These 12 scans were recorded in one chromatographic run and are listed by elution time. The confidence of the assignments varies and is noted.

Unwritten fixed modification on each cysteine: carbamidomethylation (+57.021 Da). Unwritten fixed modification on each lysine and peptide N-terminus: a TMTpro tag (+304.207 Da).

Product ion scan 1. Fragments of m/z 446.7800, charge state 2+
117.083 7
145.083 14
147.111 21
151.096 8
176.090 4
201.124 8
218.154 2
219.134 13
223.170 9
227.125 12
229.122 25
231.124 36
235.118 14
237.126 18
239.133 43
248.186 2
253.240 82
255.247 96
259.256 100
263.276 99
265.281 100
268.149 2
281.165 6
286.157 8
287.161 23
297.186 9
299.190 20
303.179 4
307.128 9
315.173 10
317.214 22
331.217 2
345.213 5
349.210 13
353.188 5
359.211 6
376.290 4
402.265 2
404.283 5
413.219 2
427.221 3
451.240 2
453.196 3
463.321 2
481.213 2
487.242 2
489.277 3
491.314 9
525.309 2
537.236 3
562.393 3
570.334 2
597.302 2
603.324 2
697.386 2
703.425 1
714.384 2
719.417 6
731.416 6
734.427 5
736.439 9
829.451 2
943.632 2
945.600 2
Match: no reliable match

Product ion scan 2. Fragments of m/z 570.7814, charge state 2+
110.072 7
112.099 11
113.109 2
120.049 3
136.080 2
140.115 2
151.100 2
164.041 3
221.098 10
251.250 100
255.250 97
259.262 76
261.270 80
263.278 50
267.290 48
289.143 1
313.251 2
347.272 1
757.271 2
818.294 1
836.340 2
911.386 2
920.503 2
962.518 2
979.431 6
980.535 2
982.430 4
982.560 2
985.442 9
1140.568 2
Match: no confident match

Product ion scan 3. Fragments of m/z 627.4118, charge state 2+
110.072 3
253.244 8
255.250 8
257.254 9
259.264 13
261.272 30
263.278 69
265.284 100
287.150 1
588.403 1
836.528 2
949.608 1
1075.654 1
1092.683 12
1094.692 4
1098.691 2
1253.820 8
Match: IASLGGK, 40% or LASIGGK, 5% or other, 55%
Peak identities, taking the likeliest candidate: y6 836.528

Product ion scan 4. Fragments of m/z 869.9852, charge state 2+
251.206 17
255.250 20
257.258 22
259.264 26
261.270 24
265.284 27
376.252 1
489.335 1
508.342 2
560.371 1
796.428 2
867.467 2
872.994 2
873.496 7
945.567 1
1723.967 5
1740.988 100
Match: not identified

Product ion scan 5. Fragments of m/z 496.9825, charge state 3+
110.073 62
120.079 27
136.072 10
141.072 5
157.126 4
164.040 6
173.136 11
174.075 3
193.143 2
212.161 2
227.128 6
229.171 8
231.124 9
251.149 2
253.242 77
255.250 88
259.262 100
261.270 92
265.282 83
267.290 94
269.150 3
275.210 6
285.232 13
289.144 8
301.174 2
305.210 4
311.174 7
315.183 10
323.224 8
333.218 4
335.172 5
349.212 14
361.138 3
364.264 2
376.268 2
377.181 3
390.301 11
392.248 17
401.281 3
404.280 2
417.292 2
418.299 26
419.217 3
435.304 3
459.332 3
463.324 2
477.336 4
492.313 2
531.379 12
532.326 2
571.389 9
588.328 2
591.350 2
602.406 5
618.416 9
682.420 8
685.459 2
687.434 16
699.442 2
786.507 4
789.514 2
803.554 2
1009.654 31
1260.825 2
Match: IIATSQGLLIR, 55% or other, 45%
Peak identities: cleaved tag 305.210, a1 390.301, y3 401.281, b1 418.299, b2 531.379, y5 571.389, b3 602.406, y6-17 682.420, b4-18 685.459, y6 699.442

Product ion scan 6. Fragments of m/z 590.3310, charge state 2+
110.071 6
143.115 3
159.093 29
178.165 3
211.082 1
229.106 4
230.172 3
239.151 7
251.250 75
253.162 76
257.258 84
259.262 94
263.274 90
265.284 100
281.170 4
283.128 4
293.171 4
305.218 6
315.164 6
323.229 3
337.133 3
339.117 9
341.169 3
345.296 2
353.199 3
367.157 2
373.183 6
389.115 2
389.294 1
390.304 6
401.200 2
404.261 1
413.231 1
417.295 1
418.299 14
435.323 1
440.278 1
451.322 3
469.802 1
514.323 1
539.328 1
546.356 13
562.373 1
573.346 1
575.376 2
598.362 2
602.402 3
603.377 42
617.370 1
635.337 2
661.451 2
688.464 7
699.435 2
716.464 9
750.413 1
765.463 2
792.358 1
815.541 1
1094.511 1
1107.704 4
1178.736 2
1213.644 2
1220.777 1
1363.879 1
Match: unassigned

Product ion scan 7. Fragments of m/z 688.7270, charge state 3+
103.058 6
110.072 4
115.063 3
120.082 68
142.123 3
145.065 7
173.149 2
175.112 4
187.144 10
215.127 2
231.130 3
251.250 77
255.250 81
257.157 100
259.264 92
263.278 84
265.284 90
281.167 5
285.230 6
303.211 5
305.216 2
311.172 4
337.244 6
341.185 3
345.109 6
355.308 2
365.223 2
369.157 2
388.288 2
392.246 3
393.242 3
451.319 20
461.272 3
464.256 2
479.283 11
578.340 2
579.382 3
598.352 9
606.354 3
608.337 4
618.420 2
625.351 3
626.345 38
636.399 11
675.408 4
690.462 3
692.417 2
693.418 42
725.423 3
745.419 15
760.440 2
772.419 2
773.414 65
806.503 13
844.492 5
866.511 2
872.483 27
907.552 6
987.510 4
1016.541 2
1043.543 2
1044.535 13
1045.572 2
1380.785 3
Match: no confident match
Some peaks fit a peptide that may have been co-isolated: SSFFVNGLTLGGQK [z=3] - y1 451.319, y2 579.382, b3 626.345, y3 636.399, y4 693.418, b4 773.414, y5 806.503, b5 872.483, y6 907.552, b7 1043.543

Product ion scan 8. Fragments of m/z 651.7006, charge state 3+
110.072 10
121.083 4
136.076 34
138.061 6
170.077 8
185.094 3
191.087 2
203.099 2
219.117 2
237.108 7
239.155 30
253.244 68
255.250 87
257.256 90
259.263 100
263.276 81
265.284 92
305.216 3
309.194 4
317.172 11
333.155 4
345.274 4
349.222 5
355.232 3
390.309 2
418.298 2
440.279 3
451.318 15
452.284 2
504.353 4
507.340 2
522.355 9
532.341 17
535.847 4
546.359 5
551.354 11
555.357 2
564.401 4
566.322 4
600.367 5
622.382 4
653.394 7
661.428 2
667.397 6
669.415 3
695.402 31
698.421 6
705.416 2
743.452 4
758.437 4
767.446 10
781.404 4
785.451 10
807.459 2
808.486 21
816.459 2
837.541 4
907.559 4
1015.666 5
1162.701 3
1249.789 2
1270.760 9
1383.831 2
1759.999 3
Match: GGLYIVTEYMAK, 95%
Order not fixed by the main ion series: G1-L3, T7-E8
Peak identities: immonium Y 136.076, cleaved tag 305.216, y1 451.318, y2 522.355, b3 532.341, y3 653.394, b4 695.402, b5 808.486, y4 816.459, b6 907.559

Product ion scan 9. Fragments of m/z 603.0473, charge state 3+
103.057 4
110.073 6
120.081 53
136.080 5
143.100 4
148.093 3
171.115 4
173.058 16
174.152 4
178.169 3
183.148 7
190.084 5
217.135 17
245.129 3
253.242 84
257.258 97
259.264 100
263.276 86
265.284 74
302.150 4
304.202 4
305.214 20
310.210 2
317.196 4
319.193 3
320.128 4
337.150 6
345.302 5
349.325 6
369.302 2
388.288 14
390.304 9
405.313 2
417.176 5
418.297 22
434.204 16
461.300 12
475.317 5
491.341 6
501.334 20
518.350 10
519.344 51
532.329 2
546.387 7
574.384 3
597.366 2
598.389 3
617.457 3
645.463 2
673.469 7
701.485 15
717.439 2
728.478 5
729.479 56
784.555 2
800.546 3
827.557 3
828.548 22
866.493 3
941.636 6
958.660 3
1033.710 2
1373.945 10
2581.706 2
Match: no confident match

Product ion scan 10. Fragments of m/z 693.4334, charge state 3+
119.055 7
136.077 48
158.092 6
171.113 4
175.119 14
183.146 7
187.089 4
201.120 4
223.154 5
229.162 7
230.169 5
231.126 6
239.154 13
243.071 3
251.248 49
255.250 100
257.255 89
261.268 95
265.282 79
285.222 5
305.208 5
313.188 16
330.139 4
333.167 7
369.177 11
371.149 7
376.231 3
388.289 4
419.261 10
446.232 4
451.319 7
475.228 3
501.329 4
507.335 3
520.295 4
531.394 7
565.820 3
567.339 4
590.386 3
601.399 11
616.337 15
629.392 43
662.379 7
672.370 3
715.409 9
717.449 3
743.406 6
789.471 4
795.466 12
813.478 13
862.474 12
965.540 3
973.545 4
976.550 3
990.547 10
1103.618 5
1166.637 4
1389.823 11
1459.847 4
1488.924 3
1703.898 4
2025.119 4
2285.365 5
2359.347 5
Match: no confident match

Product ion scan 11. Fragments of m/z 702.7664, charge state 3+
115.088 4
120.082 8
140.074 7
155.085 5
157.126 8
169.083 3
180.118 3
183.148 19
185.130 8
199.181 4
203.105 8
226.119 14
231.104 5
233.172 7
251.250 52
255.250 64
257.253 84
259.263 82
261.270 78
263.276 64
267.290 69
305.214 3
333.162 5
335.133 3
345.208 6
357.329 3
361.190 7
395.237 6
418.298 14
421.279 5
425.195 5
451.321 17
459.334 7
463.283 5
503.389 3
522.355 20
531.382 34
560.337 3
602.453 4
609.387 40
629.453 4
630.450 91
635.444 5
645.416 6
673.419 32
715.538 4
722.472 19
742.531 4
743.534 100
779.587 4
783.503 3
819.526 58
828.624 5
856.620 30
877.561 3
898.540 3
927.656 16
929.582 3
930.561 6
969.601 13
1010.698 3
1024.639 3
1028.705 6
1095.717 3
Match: no peptide assigned
Some peaks fit a peptide that may have been co-isolated: LLVLLATEQPLSAK [z=3] - y1 451.321, y2 522.355, b2 531.382, y3 609.387, b3 630.450, y4 722.472, b4 743.534, y5 819.526, b5 856.620, b6 927.656, b7 1028.705

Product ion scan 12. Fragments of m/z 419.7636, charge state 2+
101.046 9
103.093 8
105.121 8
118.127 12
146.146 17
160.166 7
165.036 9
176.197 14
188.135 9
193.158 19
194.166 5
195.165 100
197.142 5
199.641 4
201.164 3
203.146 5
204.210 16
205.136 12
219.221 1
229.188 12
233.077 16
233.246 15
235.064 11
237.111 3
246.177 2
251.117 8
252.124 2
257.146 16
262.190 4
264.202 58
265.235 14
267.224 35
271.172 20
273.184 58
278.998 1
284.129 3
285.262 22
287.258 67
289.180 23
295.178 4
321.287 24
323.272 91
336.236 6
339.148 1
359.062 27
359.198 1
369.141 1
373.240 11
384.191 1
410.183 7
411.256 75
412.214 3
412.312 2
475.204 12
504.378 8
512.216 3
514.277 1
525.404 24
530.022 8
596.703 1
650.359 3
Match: none found

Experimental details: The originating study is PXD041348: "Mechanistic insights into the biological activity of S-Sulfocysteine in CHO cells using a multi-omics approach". The sample under study is from Cricetulus griseus. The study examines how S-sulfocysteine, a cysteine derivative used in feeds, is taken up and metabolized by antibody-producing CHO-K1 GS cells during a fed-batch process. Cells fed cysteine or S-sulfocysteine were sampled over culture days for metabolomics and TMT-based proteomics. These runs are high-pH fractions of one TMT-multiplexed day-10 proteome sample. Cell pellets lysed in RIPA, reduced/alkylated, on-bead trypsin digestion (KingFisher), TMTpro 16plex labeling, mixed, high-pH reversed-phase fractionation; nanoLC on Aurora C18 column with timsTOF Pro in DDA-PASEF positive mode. Recorded for this sample: run type: fraction series; strain: CHO-K1 GS; material: cells; extract: tryptic peptides, high pH reversed-phase fraction; fraction: fraction 4. Proteins were subjected to digestion with trypsin. The instrument in this experiment was timsTOF Pro.